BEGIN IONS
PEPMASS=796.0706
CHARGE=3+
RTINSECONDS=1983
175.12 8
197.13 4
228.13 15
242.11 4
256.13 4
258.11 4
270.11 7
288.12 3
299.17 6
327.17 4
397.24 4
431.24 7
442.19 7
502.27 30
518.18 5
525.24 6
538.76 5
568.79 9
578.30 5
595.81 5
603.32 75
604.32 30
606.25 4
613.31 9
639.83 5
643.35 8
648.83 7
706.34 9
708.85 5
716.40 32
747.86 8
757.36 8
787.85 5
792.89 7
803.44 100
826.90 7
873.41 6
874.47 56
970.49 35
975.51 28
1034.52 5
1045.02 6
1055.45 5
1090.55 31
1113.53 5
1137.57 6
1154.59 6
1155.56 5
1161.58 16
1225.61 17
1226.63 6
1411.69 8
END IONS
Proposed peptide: LGGATSRPETPSAADTASLTAQQR (0.99)
Modifications: none
Precursor mass error: +0.6 ppm
Share of listed intensity explained: 81%
From protein: Peptidoglycan-binding domain 1 protein (Pden_4612, A1BAY1)
Protein positions: 81-104
Residues the ladder does not order: L1-G3, T5-R7, P8-T10, P11-S12
Annotation: y1 (175.12); b3 (228.13); int(PSA) (256.13); int(AAD) (258.11); int(ADT-18) (270.11); int(ADT) (288.12); b4 (299.17); int(PSAA) (327.17); y3 (431.24); int(PSAAD) (442.19); y4 (502.27); b12-18(2+) (568.79); y5 (603.32); b13(2+) (613.31); b14-18(2+) (639.83); b7 (643.35); b14(2+) (648.83); b15(2+) (706.34); y14(2+) (708.85); y6 (716.40); b16-18(2+) (747.86); y7 (803.44); b18-18(2+) (826.90); y8 (874.47); b10 (970.49); y9 (975.51); y10 (1090.55); b12 (1154.59); y11 (1161.58); b13 (1225.61); b15 (1411.69)

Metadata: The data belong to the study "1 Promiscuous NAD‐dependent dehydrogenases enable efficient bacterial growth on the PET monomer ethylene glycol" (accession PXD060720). The sample was prepared from Paracoccus denitrificans SD1. Experimental condition: material: cells. Digest: trypsin. The peptide ions were fragmented by HCD; the mass spectrometer was Orbitrap Exploris 480.